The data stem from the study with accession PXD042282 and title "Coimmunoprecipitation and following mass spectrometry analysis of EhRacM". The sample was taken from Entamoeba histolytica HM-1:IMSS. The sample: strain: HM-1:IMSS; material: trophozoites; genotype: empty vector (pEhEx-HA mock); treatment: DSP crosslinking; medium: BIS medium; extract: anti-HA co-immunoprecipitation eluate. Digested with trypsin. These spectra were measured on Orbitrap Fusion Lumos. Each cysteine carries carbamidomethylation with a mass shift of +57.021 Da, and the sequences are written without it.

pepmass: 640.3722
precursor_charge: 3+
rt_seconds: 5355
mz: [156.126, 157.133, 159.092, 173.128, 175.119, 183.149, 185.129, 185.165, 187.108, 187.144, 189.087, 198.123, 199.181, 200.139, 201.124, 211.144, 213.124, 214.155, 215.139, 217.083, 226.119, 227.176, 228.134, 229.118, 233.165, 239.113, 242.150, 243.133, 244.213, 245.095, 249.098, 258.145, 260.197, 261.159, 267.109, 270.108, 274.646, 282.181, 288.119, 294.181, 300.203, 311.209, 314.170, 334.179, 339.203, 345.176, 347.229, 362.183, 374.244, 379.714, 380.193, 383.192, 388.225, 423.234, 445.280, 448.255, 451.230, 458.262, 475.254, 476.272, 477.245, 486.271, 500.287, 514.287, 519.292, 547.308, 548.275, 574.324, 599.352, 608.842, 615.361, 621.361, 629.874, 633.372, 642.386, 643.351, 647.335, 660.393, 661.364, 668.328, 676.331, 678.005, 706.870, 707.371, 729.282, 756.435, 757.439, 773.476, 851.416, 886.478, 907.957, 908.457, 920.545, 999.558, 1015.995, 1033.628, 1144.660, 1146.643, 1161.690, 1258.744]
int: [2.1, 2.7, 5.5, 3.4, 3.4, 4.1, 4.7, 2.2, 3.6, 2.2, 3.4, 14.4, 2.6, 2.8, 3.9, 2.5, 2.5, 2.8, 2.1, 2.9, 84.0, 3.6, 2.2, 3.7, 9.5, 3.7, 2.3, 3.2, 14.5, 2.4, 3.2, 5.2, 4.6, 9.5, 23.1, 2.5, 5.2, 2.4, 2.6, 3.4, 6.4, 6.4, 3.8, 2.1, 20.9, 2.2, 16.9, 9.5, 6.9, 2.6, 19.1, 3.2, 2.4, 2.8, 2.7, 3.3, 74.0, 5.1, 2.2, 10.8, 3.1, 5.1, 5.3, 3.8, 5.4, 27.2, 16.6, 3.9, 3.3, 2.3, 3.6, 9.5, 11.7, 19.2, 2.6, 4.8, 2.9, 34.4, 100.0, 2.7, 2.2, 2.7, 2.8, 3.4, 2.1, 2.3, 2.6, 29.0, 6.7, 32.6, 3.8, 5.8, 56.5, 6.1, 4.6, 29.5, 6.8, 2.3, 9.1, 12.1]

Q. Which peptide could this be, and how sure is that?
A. HELAPIPQIFLIAESLK (secure, 99%)

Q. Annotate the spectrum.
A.
b_6	661.364
b_4++	226.119
b_4	451.230
y_8	920.545
y_6	660.393
b_8	886.478
y_9	1033.628
y_7	773.476
y_5	547.308
b_2	267.109
int. IPQ	339.203
a_6	633.372
b_3	380.193
y_3	347.229
y_11	1258.744
y_11++	629.874
y_4	476.272
b_3-H2O	362.183
int. IF-CO	233.165
int. IF	261.159
b_11-H2O++	621.361
y_10	1161.690
int. IFL	374.244
y_10-NH3	1144.660
b_9	999.558
b_9++	500.287
b_5++	274.646
int. PQIF	486.271
y_4-H2O	458.262
b_6-H2O	643.351
int. LA	185.129
y_2	260.197
int. PI-CO	183.149
int. SL	201.124
int. ELA	314.170
a_2	239.113
int. LI	227.176
int. ES-CO	189.087
int. SL-CO	173.128
int. PQIFL	599.352
b_2-H2O	249.098
int. EL	243.133
int. ES	217.083
a_4	423.234
int. QI-CO	214.155
int. LA-CO	157.133
int. FLIA	445.280
int. AES	288.119
y_6-H2O	642.386
b_7++	379.714
int. LI-CO	199.181
int. PI	211.144
int. AES-H2O	270.108
int. LAP	282.181
int. QI	242.150
int. EL-CO	215.139

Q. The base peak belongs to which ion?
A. The peak at m/z 661.364 comes from b_6, that is, the first 6 residues (HELAPI), charge 1+.